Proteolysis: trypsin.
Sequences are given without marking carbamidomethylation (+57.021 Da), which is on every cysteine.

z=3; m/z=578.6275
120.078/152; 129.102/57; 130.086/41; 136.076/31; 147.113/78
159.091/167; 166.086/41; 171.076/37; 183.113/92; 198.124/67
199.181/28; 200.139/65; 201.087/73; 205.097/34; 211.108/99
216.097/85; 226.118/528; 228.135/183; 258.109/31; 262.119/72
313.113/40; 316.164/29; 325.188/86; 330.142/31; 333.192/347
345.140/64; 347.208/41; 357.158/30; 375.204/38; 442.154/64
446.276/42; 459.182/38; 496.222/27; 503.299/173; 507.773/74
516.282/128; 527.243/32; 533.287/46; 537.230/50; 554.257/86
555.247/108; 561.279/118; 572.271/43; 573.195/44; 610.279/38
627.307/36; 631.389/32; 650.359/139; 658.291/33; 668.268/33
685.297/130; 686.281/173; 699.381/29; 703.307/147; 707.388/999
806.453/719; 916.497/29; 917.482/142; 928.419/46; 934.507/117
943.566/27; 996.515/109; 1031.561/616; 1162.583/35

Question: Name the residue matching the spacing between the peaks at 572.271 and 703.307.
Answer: Gap of 131.036 observed, consistent with residue mass 131.040 for methionine (M).

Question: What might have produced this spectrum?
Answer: LNSGAEMPQVGFGLWK
Match probability: 99%

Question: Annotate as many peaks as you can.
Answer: 120.08 = immonium F | 129.10 = y1-H2O | 130.09 = y1-NH3 | 147.11 = y1 | 159.09 = immonium W | 198.12 = int PQ-CO | 200.14 = a2 | 201.09 = int AE | 205.10 = int GF | 211.11 = b2-NH3 | 216.10 = int SGA | 226.12 = int PQ | 228.14 = b2 | 258.11 = int GAE | 262.12 = int GFG | 316.16 = y2-NH3 | 325.19 = int PQV | 330.14 = int NSGA | 333.19 = y2 | 345.14 = int SGAE | 357.16 = int MPQ | 375.20 = int GFGL | 446.28 = y3 | 503.30 = y4 | 507.77 = y9-NH3^2 | 516.28 = y9^2 | 554.26 = b6-H2O | 555.25 = b6-NH3 | 572.27 = b6 | 650.36 = y5 | 685.30 = b7-H2O | 686.28 = b7-NH3 | 703.31 = b7 | 707.39 = y6 | 806.45 = y7 | 917.48 = y8-NH3 | 928.42 = b9 | 934.51 = y8 | 1031.56 = y9